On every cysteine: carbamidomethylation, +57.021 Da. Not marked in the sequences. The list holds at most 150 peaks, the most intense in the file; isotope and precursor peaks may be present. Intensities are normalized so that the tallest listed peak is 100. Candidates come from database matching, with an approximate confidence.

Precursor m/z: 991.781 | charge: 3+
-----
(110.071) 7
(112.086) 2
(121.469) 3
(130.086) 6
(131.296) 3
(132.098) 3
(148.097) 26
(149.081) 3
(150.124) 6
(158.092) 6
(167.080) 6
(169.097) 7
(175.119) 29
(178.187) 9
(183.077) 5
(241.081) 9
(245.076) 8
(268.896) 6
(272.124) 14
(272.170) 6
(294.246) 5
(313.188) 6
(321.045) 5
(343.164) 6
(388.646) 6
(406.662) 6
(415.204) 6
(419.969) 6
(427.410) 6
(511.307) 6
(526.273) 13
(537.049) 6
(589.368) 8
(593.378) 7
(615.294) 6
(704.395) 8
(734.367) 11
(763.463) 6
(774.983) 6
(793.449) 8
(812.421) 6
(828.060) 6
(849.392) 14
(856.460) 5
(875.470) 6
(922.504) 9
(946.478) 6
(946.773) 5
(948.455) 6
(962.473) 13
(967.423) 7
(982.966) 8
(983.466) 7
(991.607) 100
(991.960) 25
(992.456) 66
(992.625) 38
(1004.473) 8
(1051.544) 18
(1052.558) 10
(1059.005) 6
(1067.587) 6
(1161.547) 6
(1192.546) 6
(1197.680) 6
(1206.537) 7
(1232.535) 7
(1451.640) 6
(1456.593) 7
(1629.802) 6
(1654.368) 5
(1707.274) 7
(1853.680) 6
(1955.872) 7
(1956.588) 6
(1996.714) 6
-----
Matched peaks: 112.086 imm R-NH3, 158.092 y1-NH3, 175.119 y1, 415.204 b4-H2O, 526.273 b9++, 593.378 b5, 734.367 y6, 793.449 b7, 849.392 y7, 922.504 b8, 962.473 y8, 1051.544 b9, 1206.537 y10
Match: [Dimethyl:2H(4)]-AEAEK[Dimethyl:2H(4)]AEEELEEDDDDELDETLSER (tentative)
Measured neutral mass: 2972.321 Da

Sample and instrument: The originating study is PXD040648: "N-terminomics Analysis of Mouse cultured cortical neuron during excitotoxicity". Taxonomy: Mus musculus. Sample conditions: strain: C57BL/6; material: primary cortical neurons (embryonic, 7 days in vitro); medium: neurobasal medium with B27; extract: N-terminal peptide enrichment (TAILS); fraction: fraction 1. The peptides come from proteins digested with trypsin. Peptides were fragmented with HCD and the spectra were recorded on LTQ Orbitrap.